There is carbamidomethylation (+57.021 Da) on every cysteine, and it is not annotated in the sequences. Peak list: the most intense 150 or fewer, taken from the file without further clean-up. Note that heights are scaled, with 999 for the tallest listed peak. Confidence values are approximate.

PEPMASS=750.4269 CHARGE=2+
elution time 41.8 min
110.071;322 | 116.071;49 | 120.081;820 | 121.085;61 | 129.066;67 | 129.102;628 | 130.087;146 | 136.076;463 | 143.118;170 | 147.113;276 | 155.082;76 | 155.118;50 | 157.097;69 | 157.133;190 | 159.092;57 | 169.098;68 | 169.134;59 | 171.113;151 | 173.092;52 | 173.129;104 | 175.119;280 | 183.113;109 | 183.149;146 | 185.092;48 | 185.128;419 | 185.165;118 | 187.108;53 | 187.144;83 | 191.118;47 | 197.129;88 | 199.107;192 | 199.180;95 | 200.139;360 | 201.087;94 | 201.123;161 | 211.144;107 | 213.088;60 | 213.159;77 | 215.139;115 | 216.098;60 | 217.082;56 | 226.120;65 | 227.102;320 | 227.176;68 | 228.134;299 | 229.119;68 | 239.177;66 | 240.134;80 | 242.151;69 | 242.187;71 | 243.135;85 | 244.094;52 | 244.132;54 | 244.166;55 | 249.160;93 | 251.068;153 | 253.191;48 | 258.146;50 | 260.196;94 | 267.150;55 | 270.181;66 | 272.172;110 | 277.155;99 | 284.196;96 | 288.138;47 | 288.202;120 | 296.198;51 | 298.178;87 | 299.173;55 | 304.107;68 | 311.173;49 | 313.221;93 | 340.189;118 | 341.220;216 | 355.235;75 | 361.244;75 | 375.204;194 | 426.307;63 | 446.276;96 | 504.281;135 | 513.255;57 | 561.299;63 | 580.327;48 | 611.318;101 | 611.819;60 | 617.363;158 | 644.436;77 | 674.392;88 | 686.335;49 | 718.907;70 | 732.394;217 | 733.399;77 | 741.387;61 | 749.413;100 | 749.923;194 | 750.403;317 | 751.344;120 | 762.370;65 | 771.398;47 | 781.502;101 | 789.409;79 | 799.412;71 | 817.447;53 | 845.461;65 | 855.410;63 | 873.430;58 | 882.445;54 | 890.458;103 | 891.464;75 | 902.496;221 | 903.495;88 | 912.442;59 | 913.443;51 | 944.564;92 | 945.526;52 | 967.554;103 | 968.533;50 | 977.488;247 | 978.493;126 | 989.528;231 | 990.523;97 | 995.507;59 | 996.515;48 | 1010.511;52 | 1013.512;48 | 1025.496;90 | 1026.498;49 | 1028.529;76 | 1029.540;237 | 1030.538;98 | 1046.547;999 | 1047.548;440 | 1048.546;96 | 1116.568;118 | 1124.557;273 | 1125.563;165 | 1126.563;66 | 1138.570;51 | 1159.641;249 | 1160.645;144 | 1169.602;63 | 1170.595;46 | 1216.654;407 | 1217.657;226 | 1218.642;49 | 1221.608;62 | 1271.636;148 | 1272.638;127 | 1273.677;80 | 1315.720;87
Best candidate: IAVGIGSGIDISELR, probability 99%
Modifications: none
Calculated monoisotopic mass: 1498.8355 Da
Precursor neutral mass: 1498.839 Da
Stretches of unproven order: I1-A2, G8-I9, S12-E13
Fragment matches: 157.133 a2 | 175.119 y1 | 185.128 b2 | 228.134 internal AVG | 240.134 internal IGS-H2O | 258.146 internal IGS | 270.181 internal VGI | 284.196 b3 | 288.202 y2 | 313.221 a4 | 341.220 b4 | 504.281 y4 | 580.327 y11++ | 617.363 y5 | 732.394 y6 | 733.399 y6 M+1 | 902.496 y8 | 903.495 y8 M+1 | 989.528 y9 | 990.523 y9 M+1 | 1028.529 y10-H2O | 1046.547 y10 | 1047.548 y10 M+1 | 1048.546 y10 M+2 | 1159.641 y11 | 1160.645 y11 M+1 | 1216.654 y12 | 1217.657 y12 M+1 | 1315.720 y13

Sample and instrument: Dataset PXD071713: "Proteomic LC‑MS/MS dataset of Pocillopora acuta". Origin (species): Pocillopora acuta. Recorded for this sample: material: whole larvae (pool of 10); time: planula larva. The enzyme used for digestion was trypsin. Mass spectrometer: Q Exactive HF. Fragmentation method: HCD.